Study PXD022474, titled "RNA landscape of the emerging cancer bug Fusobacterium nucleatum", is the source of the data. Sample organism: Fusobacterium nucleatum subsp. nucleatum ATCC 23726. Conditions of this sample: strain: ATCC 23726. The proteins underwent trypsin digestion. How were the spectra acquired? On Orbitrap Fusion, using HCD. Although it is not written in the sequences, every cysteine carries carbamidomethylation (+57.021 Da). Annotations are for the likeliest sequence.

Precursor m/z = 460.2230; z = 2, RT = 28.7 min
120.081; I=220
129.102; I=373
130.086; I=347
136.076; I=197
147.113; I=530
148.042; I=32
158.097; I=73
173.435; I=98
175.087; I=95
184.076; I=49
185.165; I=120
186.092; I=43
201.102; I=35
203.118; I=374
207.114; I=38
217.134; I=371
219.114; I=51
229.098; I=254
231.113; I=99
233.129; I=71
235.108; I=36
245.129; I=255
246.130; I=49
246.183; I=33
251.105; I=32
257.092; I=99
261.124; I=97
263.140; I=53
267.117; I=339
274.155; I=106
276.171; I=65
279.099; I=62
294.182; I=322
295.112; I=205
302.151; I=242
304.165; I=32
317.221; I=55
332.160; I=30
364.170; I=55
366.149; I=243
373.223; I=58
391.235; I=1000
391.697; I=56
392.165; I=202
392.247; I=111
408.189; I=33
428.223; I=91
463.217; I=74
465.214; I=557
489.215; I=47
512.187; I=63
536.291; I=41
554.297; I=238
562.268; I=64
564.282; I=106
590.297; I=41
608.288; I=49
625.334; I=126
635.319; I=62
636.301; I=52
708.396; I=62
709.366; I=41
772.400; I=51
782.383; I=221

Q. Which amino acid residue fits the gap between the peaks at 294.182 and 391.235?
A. Measured gap 97.053 versus residue mass 97.053: a match to proline (P).

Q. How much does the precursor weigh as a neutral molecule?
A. It comes to 918.431 Da, via (m/z − 1.00728) × 2.

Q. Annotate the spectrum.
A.
y1 +K 147.113
y2 +F 294.182
y3 +P 391.235
y4 +Y 554.297
y5 +A 625.334
y6 +F 772.400
b2 +M[+15.9949]F 295.112
b3 +A 366.149
y1-H2O 129.102
y1-NH3 130.086
y2-H2O 276.171
y3-H2O 373.223
y4-H2O 536.291
b2-CH4SO 231.113
b3-CH4SO 302.151
b4-CH4SO 465.214
b5-CH4SO 562.268
a2 267.117
prec-CH4SO++ 428.223
internal AY-CO 207.114
internal PF-CO 217.134
internal FA 219.114
internal YP-CO 233.129
internal AY 235.108
internal PF 245.129
internal YP 261.124
internal AYP 332.160
internal YPF 408.189
imm(F) 120.081
imm(Y) 136.076

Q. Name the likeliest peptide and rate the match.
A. M[+15.9949]FAYPFK (prob. 0.99)

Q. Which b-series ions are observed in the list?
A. b2 and b3.